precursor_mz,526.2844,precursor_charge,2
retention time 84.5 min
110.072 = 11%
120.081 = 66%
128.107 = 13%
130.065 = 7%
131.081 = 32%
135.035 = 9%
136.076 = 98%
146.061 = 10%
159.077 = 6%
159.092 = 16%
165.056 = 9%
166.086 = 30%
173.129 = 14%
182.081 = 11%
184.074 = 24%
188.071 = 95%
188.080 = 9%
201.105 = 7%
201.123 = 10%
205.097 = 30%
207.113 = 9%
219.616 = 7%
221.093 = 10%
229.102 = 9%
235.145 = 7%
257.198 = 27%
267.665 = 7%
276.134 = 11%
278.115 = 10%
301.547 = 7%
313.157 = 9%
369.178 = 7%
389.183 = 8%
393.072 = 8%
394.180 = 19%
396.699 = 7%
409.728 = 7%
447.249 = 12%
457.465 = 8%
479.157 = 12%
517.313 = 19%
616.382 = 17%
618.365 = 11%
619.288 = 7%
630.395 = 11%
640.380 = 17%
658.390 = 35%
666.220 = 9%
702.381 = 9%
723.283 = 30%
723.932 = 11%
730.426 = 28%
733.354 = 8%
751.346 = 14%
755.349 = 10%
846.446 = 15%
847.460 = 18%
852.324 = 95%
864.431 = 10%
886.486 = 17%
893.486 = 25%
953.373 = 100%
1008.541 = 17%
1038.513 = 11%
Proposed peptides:
1. SAYNVKLAW, probability 0.99
PTMs: none
Theoretical neutral mass: 1050.5498 Da
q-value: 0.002
Protein: Cerebral cavernous malformations 2 protein (CCM2, Q9BSQ5)
Position in protein: 116-124
Residues whose order the peaks leave open: S1-A2, K6-L7
Peak identities:
136.08 → Imm-Y
131.08 → a2
205.10 → y1
730.43 → y6
893.49 → y7
517.31 → y4
847.46 → b8
616.38 → y5
159.09 → Imm-W
447.25 → y7²⁺
276.13 → y2
159.08 → b2

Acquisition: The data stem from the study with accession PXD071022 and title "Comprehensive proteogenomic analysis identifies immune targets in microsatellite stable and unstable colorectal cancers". The specimen is from Homo sapiens. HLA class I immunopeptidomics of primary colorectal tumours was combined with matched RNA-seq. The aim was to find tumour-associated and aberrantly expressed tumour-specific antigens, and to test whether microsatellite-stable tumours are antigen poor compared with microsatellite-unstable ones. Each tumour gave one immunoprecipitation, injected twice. The peptides were not produced by a protease digestion step. Note that the instrument was Orbitrap Ascend.